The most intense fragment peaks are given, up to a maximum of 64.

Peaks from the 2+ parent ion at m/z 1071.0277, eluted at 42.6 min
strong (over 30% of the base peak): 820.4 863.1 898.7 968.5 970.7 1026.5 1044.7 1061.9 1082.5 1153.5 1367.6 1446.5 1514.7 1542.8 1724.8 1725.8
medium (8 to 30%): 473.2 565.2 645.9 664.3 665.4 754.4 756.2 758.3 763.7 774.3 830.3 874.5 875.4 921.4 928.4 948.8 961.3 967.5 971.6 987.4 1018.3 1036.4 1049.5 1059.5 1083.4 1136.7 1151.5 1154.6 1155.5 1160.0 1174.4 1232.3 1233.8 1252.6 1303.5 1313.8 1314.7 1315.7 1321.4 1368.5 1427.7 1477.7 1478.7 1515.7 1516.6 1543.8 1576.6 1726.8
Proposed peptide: DETAPIFN[Deamidated]VADFGVVGDVFK (0.98)
Mods: deamidation on N8
Chemical formula: C99H145N21O32
Calculated monoisotopic mass: 2140.0365 Da
Precursor error: +2.1 ppm
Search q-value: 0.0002
Protein: Electron transfer flavoprotein subunit alpha (B2M23_01170, A0A0U3GD27)
Location: 301-320
Organism: Eubacterium limosum
Stretches of unproven order: D1-T3, P5-I6, G13-V14, G16-K20
Interpreted peaks: [(565.2, "y5"), (664.3, "y6"), (665.4, "y6 iso1"), (756.2, "b7-H2O"), (774.3, "b7"), (820.4, "y8"), (863.1, "y16^2"), (898.7, "y17^2"), (967.5, "y9"), (1059.5, "b10"), (1061.9, "prec-H2O^2"), (1082.5, "y10"), (1083.4, "y10 iso1"), (1153.5, "y11"), (1154.6, "y11 iso1"), (1174.4, "b11"), (1252.6, "y12"), (1303.5, "b12-H2O"), (1321.4, "b12"), (1367.6, "y13"), (1368.5, "y13 iso1"), (1477.7, "b14"), (1478.7, "b14 iso1"), (1514.7, "y14"), (1515.7, "y14 iso1"), (1576.6, "b15"), (1724.8, "y16"), (1725.8, "y16 iso1")]

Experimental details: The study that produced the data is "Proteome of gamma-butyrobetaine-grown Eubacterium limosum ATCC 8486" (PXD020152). organism=Eubacterium limosum. The sample: strain: ATCC 8486; genome: CP019962.1; material: cells; treatment: gamma-butyrobetaine as growth substrate; dose: 50 mM; medium: defined anaerobic low salt medium. Enzymatic digestion was performed using trypsin. Spectra were acquired on Orbitrap Fusion. Expect fragment mass errors of up to 0.5 m/z.